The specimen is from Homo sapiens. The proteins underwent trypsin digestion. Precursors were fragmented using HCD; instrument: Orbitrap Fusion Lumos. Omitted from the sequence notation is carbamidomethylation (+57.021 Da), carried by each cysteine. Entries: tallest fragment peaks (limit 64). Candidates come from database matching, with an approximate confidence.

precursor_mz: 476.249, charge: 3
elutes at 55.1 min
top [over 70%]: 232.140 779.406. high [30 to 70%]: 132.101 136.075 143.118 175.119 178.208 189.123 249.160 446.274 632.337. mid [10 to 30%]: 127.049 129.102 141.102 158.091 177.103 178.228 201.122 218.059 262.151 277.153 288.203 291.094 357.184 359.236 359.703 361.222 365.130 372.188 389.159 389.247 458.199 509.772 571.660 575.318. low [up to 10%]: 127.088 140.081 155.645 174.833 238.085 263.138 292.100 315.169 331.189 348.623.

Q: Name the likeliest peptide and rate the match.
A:
* LYEK[+114.0429]FGESALR: 0.99

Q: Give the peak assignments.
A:
y7: 779.41
y6: 632.34
immonium Y: 136.08
a2: 249.16
y4: 446.27
y1: 175.12
y5: 575.32
y2: 288.20
b2: 277.15
y1-NH3: 158.09
y3: 359.24

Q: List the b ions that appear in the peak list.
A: b2.